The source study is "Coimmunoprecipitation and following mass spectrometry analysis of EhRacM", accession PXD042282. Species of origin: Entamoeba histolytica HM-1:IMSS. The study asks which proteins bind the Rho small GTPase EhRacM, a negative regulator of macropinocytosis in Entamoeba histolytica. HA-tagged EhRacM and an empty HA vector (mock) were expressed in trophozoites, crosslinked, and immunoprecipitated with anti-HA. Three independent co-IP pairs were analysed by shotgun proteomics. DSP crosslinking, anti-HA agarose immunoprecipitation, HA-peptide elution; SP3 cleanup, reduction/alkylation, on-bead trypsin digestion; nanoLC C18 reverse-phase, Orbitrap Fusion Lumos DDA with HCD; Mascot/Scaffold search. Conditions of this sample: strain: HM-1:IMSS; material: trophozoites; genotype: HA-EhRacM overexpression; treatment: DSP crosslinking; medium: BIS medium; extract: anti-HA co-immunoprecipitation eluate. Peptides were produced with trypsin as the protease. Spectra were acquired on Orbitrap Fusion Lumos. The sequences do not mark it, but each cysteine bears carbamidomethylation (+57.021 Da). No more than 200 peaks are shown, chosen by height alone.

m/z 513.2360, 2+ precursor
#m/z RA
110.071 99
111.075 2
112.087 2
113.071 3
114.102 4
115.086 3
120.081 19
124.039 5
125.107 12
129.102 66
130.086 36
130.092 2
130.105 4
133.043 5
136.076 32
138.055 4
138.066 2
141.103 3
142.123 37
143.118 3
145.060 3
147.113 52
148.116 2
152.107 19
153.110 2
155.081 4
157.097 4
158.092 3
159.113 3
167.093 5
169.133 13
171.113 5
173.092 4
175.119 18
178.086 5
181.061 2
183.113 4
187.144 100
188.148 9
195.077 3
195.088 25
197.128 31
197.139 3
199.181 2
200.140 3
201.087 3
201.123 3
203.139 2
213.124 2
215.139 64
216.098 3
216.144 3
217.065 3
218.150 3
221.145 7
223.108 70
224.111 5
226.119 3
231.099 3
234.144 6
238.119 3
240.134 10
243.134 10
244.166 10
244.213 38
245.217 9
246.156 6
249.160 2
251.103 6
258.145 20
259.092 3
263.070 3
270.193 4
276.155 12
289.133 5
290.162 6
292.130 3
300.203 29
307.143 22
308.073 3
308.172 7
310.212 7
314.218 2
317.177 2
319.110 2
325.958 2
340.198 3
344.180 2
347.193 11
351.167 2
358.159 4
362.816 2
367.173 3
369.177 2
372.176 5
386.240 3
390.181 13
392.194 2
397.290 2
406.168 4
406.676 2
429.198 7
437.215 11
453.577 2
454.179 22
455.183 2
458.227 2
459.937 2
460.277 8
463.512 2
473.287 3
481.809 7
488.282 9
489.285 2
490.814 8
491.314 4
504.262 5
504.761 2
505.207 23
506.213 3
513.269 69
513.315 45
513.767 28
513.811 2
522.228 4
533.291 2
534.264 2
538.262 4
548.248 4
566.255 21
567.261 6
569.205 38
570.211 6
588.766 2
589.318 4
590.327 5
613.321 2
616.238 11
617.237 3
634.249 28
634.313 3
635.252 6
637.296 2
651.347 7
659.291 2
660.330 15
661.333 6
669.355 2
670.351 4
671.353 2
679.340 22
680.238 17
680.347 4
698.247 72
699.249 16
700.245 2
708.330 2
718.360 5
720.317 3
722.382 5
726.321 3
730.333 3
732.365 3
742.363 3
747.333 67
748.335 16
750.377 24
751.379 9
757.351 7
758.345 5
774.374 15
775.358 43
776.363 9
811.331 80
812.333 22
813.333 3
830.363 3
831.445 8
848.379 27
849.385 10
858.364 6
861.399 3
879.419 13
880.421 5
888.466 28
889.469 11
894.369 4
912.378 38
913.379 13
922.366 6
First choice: LTLEDM[Oxidation]CK, probability 0.99
Elemental formula: C41H72N10O16S2; Calculated monoisotopic mass: 1024.4569 Da; Precursor error: +0.5 ppm; Matched intensity: 42%; Bonds covered: 7 of 7; Organism: Entamoeba histolytica; Observed mass: 1024.457 Da
Marked peaks: 129.102: y1-H2O; 130.086: y1-NH3; 130.105: y1-H2O iso1; 133.043: immonium C(cam); 147.113: y1; 148.116: y1 iso1; 187.144: a2; 188.148: a2 iso1; 197.128: b2-H2O; 215.139: b2; 216.144: b2 iso1; 289.133: y2-H2O; 307.143: y2; 310.212: b3-H2O; 344.180: int(TLE); 358.159: int(LED); 390.181: y3-CH4SO; 406.168: y6^2; 454.179: y3; 455.183: y3 iso1; 505.207: y4-CH4SO; 506.213: y4-CH4SO iso1; 569.205: y4; 570.211: y4 iso1; 634.249: y5-CH4SO; 635.252: y5-CH4SO iso1; 680.238: y5-H2O; 698.247: y5; 699.249: y5 iso1; 747.333: y6-CH4SO; 748.335: y6-CH4SO iso1; 811.331: y6; 812.333: y6 iso1; 813.333: y6 iso2; 848.379: y7-CH4SO; 849.385: y7-CH4SO iso1; 894.369: y7-H2O; 912.378: y7; 913.379: y7 iso1